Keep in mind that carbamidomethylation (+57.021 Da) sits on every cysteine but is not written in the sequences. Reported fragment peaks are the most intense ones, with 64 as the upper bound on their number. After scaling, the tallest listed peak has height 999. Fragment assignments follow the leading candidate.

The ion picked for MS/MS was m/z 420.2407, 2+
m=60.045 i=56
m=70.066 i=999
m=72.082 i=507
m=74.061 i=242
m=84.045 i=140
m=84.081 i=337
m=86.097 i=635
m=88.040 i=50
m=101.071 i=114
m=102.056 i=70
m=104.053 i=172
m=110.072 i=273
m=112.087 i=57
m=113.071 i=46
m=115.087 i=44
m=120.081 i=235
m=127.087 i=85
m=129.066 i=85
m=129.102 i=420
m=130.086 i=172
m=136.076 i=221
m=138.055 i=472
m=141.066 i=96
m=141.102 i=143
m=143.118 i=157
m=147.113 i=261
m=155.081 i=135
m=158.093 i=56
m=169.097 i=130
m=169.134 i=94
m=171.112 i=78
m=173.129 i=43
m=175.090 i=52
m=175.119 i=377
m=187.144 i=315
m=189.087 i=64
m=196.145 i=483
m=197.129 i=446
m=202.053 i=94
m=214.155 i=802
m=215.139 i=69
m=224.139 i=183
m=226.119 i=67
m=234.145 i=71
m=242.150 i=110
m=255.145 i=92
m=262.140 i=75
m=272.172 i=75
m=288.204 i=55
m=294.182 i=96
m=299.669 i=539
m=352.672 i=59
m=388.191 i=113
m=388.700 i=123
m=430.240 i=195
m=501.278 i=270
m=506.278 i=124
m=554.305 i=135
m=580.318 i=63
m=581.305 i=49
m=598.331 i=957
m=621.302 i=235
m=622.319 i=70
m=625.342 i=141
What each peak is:
y1	175.12
y2	272.17
y4	430.24
y5	501.28
y6	598.33
y6++	299.67
b2	242.15
y1-NH3	158.09
y2-NH3	255.15
y6-H2O	580.32
y6-NH3	581.31
b2-H2O	224.14
a1	101.07
a2	214.16
int(AG)	129.07
int(PA-CO)	141.10
int(PA)	169.10
int(PAG)	226.12
immonium P	70.07
immonium T	74.06
immonium Q-NH3	84.05
immonium L/I	86.10
immonium R-NH3	112.09
Rank 1: QLPAGTPR
Match confidence: 0.99
Molecular formula: C36H62N12O11; Error: +0.9 ppm; Backbone bonds with an ion: 5 of 7; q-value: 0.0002; Taxon: Myxococcus xanthus; Measured neutral mass: 838.467 Da; Residues the ladder does not order: Q1-L2, G5-T6

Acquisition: Sampled organism(s): Myxococcus xanthus DK 1622. Sample details: strain: DK1622 derivative. The protein sample was treated with trypsin for digestion. The mass spectrometer was Q Exactive.